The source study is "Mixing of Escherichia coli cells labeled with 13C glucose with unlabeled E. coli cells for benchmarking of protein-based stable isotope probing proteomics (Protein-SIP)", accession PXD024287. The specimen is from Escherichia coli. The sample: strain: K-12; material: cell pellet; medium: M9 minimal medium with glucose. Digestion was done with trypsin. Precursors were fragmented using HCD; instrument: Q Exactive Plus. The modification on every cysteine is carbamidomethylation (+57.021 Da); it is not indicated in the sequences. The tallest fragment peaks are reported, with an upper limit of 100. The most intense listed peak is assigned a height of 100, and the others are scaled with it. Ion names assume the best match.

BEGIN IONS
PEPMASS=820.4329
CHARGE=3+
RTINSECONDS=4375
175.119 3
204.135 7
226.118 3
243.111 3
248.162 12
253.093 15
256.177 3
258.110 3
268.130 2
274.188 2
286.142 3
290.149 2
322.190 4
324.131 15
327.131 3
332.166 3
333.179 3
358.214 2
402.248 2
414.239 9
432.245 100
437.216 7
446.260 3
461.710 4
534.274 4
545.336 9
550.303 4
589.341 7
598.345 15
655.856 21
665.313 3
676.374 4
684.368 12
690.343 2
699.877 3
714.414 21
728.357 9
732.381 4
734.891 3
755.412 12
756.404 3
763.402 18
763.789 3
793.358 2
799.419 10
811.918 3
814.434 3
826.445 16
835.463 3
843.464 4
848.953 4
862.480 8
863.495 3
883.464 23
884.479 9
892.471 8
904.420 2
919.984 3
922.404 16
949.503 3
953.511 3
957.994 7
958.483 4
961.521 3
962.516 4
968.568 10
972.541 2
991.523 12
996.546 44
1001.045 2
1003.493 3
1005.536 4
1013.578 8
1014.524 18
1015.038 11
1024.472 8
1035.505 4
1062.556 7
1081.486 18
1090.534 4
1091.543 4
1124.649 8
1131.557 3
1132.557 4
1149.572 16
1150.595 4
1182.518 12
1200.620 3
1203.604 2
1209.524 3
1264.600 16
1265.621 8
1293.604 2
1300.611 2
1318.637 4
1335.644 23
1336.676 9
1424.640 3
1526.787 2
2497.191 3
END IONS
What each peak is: {"432.245": "y4", "996.546": "b10", "1335.644": "y13", "883.464": "b9", "655.856": "b13^2", "763.402": "y7", "1014.524": "b20^2", "826.445": "b8", "1264.600": "y12", "1149.572": "y11", "598.345": "b12^2", "684.368": "b6", "248.162": "y2", "755.412": "b7", "991.523": "y9", "799.419": "b16^2", "414.239": "y4-18", "545.336": "y5", "862.480": "y8", "1124.649": "b11", "892.471": "b18^2", "957.994": "b19^2", "589.341": "b12-18^2", "1062.556": "y10", "848.953": "b17^2", "1132.557": "y11-17", "732.381": "y14^2", "1318.637": "y13-17", "1005.536": "b20-18^2", "676.374": "y6", "814.434": "p-18^3", "734.891": "b15^2", "1131.557": "y11-18", "256.177": "b2", "286.142": "internal-PST", "332.166": "internal-SMI", "268.130": "internal-PST-18"}
Plausible peptides:
  VRDALEAAGLKADSAEVSMIPSTK	secure
Modified residues: none | Elemental formula: C104H179N29O37S | Monoisotopic mass: 2458.2737 Da | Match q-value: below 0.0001 | Source protein: Probable transcriptional regulatory protein YebC (yebC, P67176) | Residues: 182-205 | Species: Escherichia coli | Order not shown by the fragments: V1-R2, D3-E6, P21-S22, T23-K24
Probably co-isolated: IAHDISSYSFVAMAK (2+), giving b3 322.190, b4 437.216, b5 550.303, y9 1003.493, y10 1090.534